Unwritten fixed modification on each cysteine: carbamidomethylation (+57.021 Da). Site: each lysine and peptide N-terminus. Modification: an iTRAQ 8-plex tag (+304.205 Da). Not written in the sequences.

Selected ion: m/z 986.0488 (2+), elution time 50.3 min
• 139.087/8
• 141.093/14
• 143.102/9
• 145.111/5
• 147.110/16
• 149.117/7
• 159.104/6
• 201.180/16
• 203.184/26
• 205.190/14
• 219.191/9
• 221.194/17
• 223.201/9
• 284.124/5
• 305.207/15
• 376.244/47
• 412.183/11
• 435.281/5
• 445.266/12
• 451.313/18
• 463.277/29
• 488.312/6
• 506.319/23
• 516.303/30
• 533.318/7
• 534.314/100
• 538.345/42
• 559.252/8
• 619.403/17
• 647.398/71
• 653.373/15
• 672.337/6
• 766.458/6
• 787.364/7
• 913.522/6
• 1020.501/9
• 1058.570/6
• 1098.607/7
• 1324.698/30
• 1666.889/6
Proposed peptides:
1. ASAIPEGQFIDSK 99%
PTMs: only the fixed ones; Elemental formula: C74[13C]14H143N21[15N]2O27; Monoisotopic mass: 1970.0934 Da; Precursor mass error: -5.3 ppm; Share of listed intensity explained: 67%; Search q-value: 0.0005; Cleavage: one end was not made by the enzyme; Order not shown by the fragments: P5-E6, G7-Q8
Ions assigned: 451.313 -> y(1); 538.345 -> y(2); 653.373 -> y(3); 766.458 -> y(4); 913.522 -> y(5); 1098.607 -> y(7); 1324.698 -> y(9); 376.244 -> b(1); 463.277 -> b(2); 534.314 -> b(3); 647.398 -> b(4); 1058.570 -> b(8); 445.266 -> b(2)-H2O; 516.303 -> b(3)-H2O; 435.281 -> a(2); 506.319 -> a(3); 619.403 -> a(4); 284.124 -> PEG internal

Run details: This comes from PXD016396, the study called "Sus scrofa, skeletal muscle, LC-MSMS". The sample was sourced from Sus scrofa domesticus. The protease used was trypsin. MS instrument: Orbitrap Fusion | fragmentation: HCD.